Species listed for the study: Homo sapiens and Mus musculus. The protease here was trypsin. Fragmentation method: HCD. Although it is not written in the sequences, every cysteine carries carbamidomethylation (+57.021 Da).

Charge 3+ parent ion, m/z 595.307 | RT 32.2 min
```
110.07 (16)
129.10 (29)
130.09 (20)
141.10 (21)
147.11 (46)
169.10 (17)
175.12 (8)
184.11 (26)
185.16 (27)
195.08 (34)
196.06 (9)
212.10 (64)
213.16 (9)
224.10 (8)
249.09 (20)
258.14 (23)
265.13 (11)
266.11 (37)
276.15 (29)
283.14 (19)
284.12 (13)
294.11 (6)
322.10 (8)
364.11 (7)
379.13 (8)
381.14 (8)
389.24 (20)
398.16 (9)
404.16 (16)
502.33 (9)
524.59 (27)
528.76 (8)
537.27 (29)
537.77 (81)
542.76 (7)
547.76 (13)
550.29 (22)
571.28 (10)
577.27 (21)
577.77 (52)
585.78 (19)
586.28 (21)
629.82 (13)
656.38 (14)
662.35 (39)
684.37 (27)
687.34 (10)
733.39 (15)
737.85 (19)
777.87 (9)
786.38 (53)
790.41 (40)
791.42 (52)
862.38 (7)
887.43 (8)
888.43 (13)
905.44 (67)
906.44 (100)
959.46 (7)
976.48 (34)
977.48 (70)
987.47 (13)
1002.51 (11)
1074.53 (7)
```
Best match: IVPTDGGRYDVHLGER
Estimated confidence: probable
PTMs: none
Chemical formula: C77H122N24O25
Monoisotopic mass: 1782.9013 Da
Protein: Triacylglycerol hydrolase DDHD2 (Ddhd2, Q80Y98)
Residues: 81-96
Order not fixed by the main ion series: I1-V2, G6-D10, V11-E15
Matched peaks:
537.77,b10++
786.38,y14++
524.59,y14+++
185.16,a2
737.85,y13++
110.07,H immonium
629.82,y11++
687.34,y12++
213.16,b2
777.87,y14-NH3++
528.76,b10-H2O++
175.12,y1
1074.53,b10
Probable second peptide in the scan: NPADGACLLEK/2 at m/z 594.29, with y1 147.11, b2 212.10, y2 276.15, b3 283.14, y3 389.24, y4 502.33, y5 662.35, y6 733.39, y7 790.41, y8 905.44, y9 976.48